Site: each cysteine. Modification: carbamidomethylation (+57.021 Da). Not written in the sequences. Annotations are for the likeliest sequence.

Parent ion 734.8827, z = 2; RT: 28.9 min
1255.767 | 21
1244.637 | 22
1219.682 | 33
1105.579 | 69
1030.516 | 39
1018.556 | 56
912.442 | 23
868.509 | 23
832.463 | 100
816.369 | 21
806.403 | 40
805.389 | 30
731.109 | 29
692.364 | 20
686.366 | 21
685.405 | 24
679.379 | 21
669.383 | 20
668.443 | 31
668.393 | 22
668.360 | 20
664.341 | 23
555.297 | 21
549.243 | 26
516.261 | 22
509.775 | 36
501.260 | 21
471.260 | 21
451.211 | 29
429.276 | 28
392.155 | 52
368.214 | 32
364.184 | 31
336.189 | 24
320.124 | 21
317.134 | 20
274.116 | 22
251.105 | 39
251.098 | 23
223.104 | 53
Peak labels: y4 at 429.28 | y6 +QQ at 685.41 | y7 +F at 832.46 | y8 +W at 1018.56 | y8^2 at 509.78 | y9 +S at 1105.58 | b2 +SY at 251.11 | b3 +L at 364.18 | b4 +S at 451.21 | b7 +WFQ at 912.44 | y6-17 at 668.36 | y8-17^2 at 501.26 | a2 at 223.10 | a3 at 336.19 | int(SW) at 274.12 | int(SWFQ) at 549.24
Call: SYLSWFQQKPGK (confidence 99%)
Modified residues: none; Elemental formula: C70H101N17O18; Intensity explained: 49%; Backbone bonds with an ion: 7 of 11; Residues the ladder does not order: S1-Y2, K9-K12

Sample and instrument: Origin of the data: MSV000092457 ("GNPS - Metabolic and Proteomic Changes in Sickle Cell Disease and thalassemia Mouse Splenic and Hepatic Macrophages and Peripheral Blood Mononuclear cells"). Sample from Mus musculus. Sample conditions: material: spleen macrophages; health: beta-thalassemia; genotype: Hbbth3/+ (heterozygous beta1/beta2 globin deletion). The protein sample was treated with trypsin for digestion. MS/MS acquired on timsTOF Pro 2.